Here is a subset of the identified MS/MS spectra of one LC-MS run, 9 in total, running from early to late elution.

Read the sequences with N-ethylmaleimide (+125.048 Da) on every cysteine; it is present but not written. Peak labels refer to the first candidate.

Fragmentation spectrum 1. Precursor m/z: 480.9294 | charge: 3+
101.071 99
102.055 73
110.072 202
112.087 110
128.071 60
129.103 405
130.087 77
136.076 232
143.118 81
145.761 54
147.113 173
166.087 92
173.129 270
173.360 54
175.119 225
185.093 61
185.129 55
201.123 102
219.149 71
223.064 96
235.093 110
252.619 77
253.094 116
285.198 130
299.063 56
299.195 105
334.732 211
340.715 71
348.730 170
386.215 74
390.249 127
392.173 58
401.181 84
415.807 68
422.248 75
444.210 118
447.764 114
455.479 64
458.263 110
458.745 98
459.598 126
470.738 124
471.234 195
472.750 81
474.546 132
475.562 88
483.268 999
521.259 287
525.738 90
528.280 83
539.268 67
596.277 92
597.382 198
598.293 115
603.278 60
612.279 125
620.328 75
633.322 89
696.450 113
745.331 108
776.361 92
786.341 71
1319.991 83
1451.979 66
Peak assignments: Imm-R-NH3 112.09, y1 175.12, b6^2 299.20, b7^2 348.73, y3 386.22, b8^2 422.25, p-CH4SO^3 459.60, y4 483.27, b6 597.38, y5 598.29, b7 696.45, y6 745.33
Proposed sequence: KRGVGVVM[+15.9949]DPPNR (confidence 99%)

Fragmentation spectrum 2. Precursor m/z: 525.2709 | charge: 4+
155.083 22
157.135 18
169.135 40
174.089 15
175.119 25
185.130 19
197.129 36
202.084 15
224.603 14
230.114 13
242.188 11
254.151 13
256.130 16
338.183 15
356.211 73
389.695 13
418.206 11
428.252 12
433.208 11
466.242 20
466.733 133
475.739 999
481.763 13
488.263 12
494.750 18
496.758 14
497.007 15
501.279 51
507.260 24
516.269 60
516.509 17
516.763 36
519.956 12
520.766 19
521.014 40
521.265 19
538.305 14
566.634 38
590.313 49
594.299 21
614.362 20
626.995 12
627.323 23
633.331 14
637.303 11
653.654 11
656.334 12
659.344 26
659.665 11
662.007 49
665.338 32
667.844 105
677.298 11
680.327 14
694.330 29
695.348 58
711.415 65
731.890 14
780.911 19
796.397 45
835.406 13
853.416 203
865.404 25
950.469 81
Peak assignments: a2 174.09, y1 175.12, b2 202.08, y6^2 356.21, y8^2 481.76, y17^4 496.76, y17^4 isotope 497.01, y4 501.28, p-H2O^4 520.77, p-NH3^4 521.01, p-NH3^4 isotope 521.27, y9^2 538.31, y14^3 566.63, y15^3 590.31, y5 614.36, y17^3 662.01, b12^2 694.33, y6 711.42, y13^2 780.91
Proposed sequence: NSQAHKDNQLNHPLTQPR (confidence 99%)

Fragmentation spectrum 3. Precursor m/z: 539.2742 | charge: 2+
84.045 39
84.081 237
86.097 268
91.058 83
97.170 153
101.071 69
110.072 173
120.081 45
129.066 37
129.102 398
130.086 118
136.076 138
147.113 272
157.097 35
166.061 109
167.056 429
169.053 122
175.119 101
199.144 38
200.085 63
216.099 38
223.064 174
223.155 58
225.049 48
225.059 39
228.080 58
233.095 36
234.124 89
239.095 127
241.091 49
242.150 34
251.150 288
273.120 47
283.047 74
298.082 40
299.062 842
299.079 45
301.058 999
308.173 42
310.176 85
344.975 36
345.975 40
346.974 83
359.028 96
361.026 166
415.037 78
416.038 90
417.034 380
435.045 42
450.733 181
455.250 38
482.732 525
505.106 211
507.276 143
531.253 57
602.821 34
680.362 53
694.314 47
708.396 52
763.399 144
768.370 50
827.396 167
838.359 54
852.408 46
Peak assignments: Imm-E-H2O 84.05, Imm-K-NH3 84.08, Imm-L/I 86.10, Imm-H 110.07, y1-H2O 129.10, y1-NH3 130.09, Imm-Y 136.08, y1 147.11, a2 223.16, internal LGA 242.15, b2 251.15, y2 310.18, y8-CH4SO^2 450.73, y8^2 482.73, p-CH4SO^2 507.28, y6 680.36, y7-CH4SO 763.40, b7 768.37, y7 827.40
Proposed sequence: IHM[+15.9949]ELGAYK (confidence 99%)

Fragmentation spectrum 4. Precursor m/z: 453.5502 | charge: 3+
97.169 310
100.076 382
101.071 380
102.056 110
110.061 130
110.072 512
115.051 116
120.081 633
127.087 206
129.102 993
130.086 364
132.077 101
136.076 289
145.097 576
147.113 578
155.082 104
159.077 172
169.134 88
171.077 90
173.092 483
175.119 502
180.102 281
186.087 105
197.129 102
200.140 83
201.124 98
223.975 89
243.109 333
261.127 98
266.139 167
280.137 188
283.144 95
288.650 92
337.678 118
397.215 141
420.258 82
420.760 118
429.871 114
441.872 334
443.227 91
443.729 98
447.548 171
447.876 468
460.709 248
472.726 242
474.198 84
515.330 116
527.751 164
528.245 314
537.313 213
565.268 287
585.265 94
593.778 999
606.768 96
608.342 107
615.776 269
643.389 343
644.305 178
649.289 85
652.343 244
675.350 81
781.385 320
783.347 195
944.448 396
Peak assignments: Imm-Q 101.07, Imm-E 102.06, internal GG 115.05, Imm-F 120.08, Imm-Y 136.08, a2 145.10, b2-H2O 155.08, internal TG 159.08, b2 173.09, y1 175.12, internal GQ 186.09, internal GGQ 243.11, y11^3 429.87, p-H2O^3 447.55, p-NH3^3 447.88, y7^2 472.73, y8-H2O^2 527.75, y8-NH3^2 528.25, y4 537.31, y9^2 565.27, y10-NH3^2 585.27, y10^2 593.78, y11^2 644.31, y5 652.34, y6 781.39, y7 944.45
Proposed sequence: ATGGQYEDSFKR (confidence 99%)

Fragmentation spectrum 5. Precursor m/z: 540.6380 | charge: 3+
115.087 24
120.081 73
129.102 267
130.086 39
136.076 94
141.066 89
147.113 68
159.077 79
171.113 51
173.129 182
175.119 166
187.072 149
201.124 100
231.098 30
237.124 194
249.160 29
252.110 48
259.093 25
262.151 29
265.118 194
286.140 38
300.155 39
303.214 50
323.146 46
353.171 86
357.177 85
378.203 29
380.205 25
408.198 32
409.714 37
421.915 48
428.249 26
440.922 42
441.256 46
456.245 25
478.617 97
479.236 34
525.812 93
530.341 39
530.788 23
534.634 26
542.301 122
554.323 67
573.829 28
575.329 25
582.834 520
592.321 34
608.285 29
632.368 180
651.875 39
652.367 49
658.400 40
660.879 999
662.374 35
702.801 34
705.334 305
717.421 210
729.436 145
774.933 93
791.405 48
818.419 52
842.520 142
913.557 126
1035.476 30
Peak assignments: a2 159.08, internal IG 171.11, y1 175.12, b2 187.07, internal GGH 252.11, internal DIG 286.14, b3 300.16, y2 303.21, internal GGHA 323.15, b4 357.18, a5 428.25, y13^3 440.92, y13^3 isotope 441.26, b5 456.25, y14^3 478.62, y9^2 525.81, y4 530.34, p-H2O^3 534.63, y10^2 554.32, y11^2 582.83, y12^2 632.37, y13-NH3^2 652.37, y5 658.40, y13^2 660.88, y14^2 717.42, y6 729.44, y15^2 774.93, y7 842.52, y8 913.56
Proposed sequence: ADIGVGGHALAQNIKR (confidence 99%)

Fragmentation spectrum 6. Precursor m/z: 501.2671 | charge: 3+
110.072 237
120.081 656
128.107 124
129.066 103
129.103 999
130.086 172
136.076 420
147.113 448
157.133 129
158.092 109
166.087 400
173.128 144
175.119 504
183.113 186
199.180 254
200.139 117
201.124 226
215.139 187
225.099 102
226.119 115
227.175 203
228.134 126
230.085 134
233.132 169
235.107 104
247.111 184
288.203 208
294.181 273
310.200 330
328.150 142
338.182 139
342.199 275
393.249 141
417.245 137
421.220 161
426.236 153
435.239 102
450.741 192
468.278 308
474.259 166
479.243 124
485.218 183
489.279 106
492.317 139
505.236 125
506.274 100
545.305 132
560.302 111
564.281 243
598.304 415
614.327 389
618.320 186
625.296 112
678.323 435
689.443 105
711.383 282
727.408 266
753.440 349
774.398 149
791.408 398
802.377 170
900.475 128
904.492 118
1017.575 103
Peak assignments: Imm-H 110.07, y1-NH3 158.09, y1 175.12, a2 233.13, y2 288.20, internal LSH 338.18, b4-CH4SO 421.22, y3 435.24, b4 485.22, y4 564.28, b5 598.30, y5-CH4SO 614.33, y5 678.32, b6 711.38, y6-CH4SO 727.41, y6 791.41, y7 904.49, y8 1017.58
Proposed sequence: M[+15.9949]LSHLILNEM[+15.9949]IR (confidence 99%)

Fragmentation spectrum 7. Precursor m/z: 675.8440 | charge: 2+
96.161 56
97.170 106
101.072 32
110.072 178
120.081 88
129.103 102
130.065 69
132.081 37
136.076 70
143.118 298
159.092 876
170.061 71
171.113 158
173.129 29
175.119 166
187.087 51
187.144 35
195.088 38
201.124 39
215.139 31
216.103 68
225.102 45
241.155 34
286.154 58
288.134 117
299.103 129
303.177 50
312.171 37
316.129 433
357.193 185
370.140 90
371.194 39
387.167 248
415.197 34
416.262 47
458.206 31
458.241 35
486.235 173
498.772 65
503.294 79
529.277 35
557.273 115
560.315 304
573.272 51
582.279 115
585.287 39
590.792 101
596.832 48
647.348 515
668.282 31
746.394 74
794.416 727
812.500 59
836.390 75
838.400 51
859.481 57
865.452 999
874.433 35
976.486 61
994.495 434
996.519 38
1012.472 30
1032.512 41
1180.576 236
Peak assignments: Imm-Q 101.07, Imm-F 120.08, a2 143.12, Imm-W 159.09, b2 171.11, internal SL-CO 173.13, y1 175.12, internal SL 201.12, y2-NH3 286.15, internal WE-CO 288.13, y2 303.18, internal WE 316.13, b3 357.19, internal WEA 387.17, internal VWE 415.20, y3 416.26, a4 458.24, b4 486.24, y4 503.29, a5 529.28, b5 557.27, y5 560.32, y10-NH3^2 582.28, y10^2 590.79, y6 647.35, y7 794.42, y8 865.45, y9-H2O 976.49, y9 994.50, y10 1180.58
Proposed sequence: AVWEAFSGSLQR (confidence 99%)

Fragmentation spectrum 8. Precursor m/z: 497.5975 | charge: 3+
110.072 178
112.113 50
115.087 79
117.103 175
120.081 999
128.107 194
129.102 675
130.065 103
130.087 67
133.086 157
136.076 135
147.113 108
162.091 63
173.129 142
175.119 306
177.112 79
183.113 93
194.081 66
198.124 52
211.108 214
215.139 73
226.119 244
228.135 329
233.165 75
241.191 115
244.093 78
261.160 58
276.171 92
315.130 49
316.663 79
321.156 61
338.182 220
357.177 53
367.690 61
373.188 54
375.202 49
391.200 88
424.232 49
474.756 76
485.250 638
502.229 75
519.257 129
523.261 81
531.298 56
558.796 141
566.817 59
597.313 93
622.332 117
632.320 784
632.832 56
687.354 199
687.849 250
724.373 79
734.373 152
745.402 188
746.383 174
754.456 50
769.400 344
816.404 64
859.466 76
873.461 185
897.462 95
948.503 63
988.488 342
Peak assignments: Imm-F 120.08, Imm-Y 136.08, y1 175.12, b2-NH3 211.11, b2 228.14, internal LF-CO 233.17, internal DGA 244.09, internal LF 261.16, internal FK 276.17, y4^2 316.66, y2-NH3 321.16, y2 338.18, internal DGAL 357.18, b3 375.20, internal FKD 391.20, y3 485.25, internal QFKD 519.26, y9^2 558.80, y4 632.32, y11-H2O^2 687.35, y11-NH3^2 687.85, y5 745.40, b7 746.38, b8 859.47, y7 873.46, y8 988.49
Proposed sequence: VQFKDGALFFYR (confidence 99%)

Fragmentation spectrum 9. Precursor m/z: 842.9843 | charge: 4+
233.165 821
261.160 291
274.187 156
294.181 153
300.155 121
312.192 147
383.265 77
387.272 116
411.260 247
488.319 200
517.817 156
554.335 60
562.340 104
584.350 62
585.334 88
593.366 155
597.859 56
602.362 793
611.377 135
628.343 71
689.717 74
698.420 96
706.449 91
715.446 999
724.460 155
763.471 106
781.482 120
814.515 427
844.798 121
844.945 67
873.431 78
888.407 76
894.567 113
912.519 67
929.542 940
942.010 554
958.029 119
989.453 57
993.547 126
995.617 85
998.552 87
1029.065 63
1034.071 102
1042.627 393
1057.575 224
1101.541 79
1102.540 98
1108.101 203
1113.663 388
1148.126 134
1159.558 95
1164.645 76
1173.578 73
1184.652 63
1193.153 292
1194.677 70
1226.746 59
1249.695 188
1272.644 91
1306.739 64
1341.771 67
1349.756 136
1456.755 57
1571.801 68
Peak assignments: a2 233.17, b2 261.16, y2 274.19, internal IPT-H2O 294.18, internal DIA 300.16, internal IPT 312.19, y3 387.27, internal PTIV 411.26, y4 488.32, b5-H2O 554.34, y5-H2O 584.35, y5-NH3 585.33, y5 602.36, internal PTIVSI 611.38, y6-NH3 698.42, y6 715.45, y7 814.52, y8-NH3 912.52, y8 929.54, y17^2 958.03, y18^2 993.55, y19^2 1029.07, y9 1042.63, y20^2 1057.58, y21^2 1108.10, y10 1113.66, y22^2 1164.65, y23^2 1193.15, y11 1226.75, y24^2 1249.70, y12 1341.77, y26^2 1349.76
Proposed sequence: FIPTIVSILGLTGAASTEKQDIALDVLNTIVR (confidence 99%)

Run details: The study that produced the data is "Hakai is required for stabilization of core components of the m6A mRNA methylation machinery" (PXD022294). This one is from Drosophila melanogaster. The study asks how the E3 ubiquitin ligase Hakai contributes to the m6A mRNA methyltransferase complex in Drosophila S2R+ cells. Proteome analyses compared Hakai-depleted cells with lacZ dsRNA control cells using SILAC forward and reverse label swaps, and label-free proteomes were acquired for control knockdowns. Protein digestion was performed with trypsin. Instrument = Q Exactive Plus; fragmentation = HCD.